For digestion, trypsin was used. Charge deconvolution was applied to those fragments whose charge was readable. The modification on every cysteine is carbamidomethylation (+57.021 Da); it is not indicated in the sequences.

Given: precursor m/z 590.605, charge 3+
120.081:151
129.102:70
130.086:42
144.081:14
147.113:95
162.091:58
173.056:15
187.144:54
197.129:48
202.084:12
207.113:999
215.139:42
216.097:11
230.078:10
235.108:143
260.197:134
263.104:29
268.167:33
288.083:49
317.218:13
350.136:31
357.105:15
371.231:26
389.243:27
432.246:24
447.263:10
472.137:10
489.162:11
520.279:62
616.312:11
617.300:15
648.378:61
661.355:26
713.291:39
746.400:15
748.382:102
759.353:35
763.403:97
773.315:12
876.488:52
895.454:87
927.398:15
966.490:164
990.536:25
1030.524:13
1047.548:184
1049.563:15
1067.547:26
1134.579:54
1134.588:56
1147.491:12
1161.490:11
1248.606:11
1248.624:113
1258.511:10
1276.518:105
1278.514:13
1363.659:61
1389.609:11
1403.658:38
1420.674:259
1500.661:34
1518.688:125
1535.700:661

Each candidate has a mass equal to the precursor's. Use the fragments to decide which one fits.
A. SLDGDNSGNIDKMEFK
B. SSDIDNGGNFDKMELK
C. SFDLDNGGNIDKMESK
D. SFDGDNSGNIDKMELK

SFDGDNSGNIDKMELK, choice D. b and y ions matched in the spectrum: 1 for A, 6 for B, 5 for C and 16 for D.

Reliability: 0.99
Peak identities:
- 207.113: a2
- 1535.700: y14
- 1420.674: y13
- 1047.548: y9
- 120.081: imm F
- 235.108: b2
- 260.197: y2
- 1518.688: y14-NH3
- 1248.624: y11
- 763.403: y6
- 147.113: y1
- 129.102: y1-H2O
- 520.279: y4
- 1363.659: y12
- 648.378: y5
- 1134.579: y10
- 876.488: y7
- 288.083: int(DGD)
- 130.086: y1-NH3
- 1403.658: y13-NH3
- 759.353: y14-H2O^2
- 350.136: b3
- 263.104: int(FD)
- 389.243: y3
- 371.231: y3-H2O
- 990.536: y8
- 173.056: int(DG)
- 1030.524: y9-NH3
- 202.084: int(NS)
- 616.312: y11-NH3^2
- 230.078: int(DN)